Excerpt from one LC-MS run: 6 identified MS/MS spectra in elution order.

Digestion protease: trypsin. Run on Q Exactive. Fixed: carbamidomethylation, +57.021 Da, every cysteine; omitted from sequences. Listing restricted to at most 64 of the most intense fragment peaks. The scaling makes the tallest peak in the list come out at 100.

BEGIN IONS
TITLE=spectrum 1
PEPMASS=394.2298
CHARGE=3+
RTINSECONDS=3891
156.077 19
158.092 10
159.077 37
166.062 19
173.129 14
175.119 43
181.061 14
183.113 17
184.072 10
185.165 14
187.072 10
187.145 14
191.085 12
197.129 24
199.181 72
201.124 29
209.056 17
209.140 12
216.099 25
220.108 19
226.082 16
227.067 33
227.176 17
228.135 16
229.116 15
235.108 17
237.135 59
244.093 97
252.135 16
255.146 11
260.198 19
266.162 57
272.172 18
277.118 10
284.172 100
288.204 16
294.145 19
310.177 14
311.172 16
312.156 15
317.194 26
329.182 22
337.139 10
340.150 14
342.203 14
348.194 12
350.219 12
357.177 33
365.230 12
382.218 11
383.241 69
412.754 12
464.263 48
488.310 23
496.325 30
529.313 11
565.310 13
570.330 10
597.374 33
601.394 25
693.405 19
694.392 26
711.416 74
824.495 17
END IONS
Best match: LNELKQNPPK (0.90)
Explained intensity: 13%
Peak annotations:
y6: 711.416
b3: 357.177
y6-NH3: 694.392
a3: 329.182
y7: 824.495
b2: 228.135
b3-NH3: 340.150
y7 2+: 412.754

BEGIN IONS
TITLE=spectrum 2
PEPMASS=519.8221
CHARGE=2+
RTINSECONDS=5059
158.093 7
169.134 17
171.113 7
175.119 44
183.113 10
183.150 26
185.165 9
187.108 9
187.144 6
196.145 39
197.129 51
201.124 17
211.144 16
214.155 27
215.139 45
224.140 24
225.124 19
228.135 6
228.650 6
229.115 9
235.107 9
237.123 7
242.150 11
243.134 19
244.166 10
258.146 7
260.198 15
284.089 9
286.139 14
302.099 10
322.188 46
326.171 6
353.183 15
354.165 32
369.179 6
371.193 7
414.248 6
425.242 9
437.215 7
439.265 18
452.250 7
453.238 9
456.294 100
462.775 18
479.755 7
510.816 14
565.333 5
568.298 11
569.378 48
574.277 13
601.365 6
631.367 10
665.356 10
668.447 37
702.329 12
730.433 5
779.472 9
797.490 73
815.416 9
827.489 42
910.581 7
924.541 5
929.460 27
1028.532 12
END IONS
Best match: QLEVLPLAR (0.99)
Explained intensity: 54%
Peak annotations:
y4: 456.294
y7: 797.490
y5: 569.378
internal LE-CO: 215.139
y1: 175.119
y6: 668.447
b3-NH3: 354.165
a2: 214.155
internal LP-CO: 183.150
b2-H2O: 224.140
b2-NH3: 225.124
internal LE: 243.134
y4-NH3: 439.265
internal LP: 211.144
b3-H2O: 353.183
parent-H2O 2+: 510.816
b2: 242.150
y7-H2O: 779.472
b4-NH3: 453.238
b3: 371.193
b4-H2O: 452.250
y8: 910.581
y1-NH3: 158.093
y4 2+: 228.650
b5-H2O: 565.333

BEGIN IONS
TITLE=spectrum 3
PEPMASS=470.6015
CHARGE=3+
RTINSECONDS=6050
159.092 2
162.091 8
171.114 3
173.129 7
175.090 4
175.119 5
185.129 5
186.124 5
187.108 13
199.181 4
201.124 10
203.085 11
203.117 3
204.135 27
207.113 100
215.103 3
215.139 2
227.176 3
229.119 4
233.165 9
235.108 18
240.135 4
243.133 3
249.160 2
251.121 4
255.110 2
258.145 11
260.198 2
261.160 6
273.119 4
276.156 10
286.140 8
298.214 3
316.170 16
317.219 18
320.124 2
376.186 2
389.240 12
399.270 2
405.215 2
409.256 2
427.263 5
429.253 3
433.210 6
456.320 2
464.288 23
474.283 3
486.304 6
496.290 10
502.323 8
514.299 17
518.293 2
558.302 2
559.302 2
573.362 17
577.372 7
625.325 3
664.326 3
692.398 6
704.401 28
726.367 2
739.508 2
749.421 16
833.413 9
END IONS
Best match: KLGSGAFGEVFVAK (0.90)
Explained intensity: 20%
Peak annotations:
y4: 464.288
y3: 317.219
b6: 514.299
y7: 749.421
b6-H2O: 496.290
y2-NH3: 201.124
a6: 486.304
y6: 692.398

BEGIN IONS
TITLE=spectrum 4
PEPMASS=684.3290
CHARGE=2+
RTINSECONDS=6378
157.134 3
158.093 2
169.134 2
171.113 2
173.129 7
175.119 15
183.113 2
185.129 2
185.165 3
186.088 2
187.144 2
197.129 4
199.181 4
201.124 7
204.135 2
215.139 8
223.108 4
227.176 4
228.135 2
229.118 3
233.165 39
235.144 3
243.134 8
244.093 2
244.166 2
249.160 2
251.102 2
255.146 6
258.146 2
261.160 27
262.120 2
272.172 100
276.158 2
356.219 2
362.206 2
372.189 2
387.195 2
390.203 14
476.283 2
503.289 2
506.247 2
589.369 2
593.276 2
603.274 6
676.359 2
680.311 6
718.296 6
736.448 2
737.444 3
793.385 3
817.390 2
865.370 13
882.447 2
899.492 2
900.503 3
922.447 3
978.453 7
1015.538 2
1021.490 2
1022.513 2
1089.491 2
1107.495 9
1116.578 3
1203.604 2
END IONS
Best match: FLELFDSEDPR (0.99)
Explained intensity: 70%
Peak annotations:
y2: 272.172
a2: 233.165
b2: 261.160
y1: 175.119
b3: 390.203
y7: 865.370
y9: 1107.495
internal LE-CO: 215.139
internal LE: 243.134
y8: 978.453
y6: 718.296
y5: 603.274
y2-NH3: 255.146
b3-H2O: 372.189
y1-NH3: 158.093
a3: 362.206
y3: 387.195
b4: 503.289
y9-H2O: 1089.491
internal LEL: 356.219

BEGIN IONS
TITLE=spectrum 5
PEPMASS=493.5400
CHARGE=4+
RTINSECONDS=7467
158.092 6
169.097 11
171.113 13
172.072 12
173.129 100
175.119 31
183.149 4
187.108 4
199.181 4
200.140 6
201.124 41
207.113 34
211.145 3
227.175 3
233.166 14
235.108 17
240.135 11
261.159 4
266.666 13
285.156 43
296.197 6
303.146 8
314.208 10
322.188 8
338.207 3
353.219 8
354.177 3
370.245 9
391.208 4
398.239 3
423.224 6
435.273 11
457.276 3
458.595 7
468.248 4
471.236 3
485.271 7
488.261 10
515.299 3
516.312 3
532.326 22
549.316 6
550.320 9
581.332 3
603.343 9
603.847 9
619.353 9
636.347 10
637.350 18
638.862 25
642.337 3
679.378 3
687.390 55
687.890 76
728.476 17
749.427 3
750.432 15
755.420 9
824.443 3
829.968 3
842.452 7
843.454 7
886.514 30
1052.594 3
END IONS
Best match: SLLGNLPAYRPGISPLFR (0.99)
Explained intensity: 80%
Peak annotations:
a2: 173.129
y12 2+ 13C: 687.890
y12 2+: 687.390
internal LGN: 285.156
b2: 201.124
internal AY-CO: 207.113
y1: 175.119
y8: 886.514
y11 2+: 638.862
y4: 532.326
internal AY: 235.108
internal LF-CO: 233.166
internal LG: 171.113
y4 2+: 266.666
internal GN: 172.072
y3: 435.273
internal PA: 169.097
b3: 314.208
internal PAYR: 488.261
y5: 619.353
y10 2+ 13C: 603.847
y10 2+: 603.343
b4-H2O: 353.219
y2: 322.188
b5: 485.271
y12 3+: 458.595
b3-H2O: 296.197
y1-NH3: 158.092
internal AYR: 391.208
internal LP-CO: 183.149
internal LL-CO: 199.181
b5-NH3: 468.248
internal LF: 261.159
b8-NH3: 749.427
b6-NH3: 581.332
internal LL: 227.175
internal LLGN: 398.239
internal LP: 211.145
internal PAYRPG: 642.337
a5: 457.276
y4-NH3: 515.299

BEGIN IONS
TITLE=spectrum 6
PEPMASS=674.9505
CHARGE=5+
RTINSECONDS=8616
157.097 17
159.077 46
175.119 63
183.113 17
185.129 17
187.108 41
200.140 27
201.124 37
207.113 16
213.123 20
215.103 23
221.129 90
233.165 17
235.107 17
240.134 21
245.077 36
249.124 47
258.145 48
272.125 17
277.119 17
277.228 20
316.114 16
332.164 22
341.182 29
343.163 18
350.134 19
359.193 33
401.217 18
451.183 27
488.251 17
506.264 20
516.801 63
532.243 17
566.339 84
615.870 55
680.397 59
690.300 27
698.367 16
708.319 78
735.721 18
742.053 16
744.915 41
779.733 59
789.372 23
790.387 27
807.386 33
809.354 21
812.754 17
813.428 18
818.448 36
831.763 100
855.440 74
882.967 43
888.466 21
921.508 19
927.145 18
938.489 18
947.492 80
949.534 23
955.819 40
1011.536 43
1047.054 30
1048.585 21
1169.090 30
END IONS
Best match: TGVTFSDVAGVDEAKEEFEEVVSFLKRPER (0.99)
Explained intensity: 86%
Peak annotations:
y21 3+: 831.763
internal TF-CO: 221.129
y9 2+: 566.339
y15 2+: 947.492
b7: 708.319
y22 3+: 855.440
y1: 175.119
y8 2+: 516.801
y19 3+: 779.733
y11 2+: 680.397
y10 2+: 615.870
b3: 258.145
internal TF: 249.124
b2: 159.077
y14 2+: 882.967
y16 2+: 1011.536
y12 2+: 744.915
internal VS: 187.108
y25 3+: 955.819
internal VT: 201.124
y13 2+: 818.448
internal DE: 245.077
b4: 359.193
b8: 807.386
y17 2+: 1047.054
y19 2+: 1169.090
b4-H2O: 341.182
b7-H2O: 690.300
internal TFSD: 451.183
internal AK: 200.140
b8-H2O: 789.372
internal DV: 215.103
b3-H2O: 240.134
y23 3+: 888.466
b5: 506.264
internal FSD: 350.134
y15-H2O 2+: 938.489
y3: 401.217
internal DVAG: 343.163
internal GVD: 272.125
internal GV: 157.097
internal VT-H2O: 183.113
internal EF: 277.119
b5-H2O: 488.251
internal FS: 235.107
y20 3+: 812.754
internal DEA: 316.114
internal FS-CO: 207.113
y17 3+: 698.367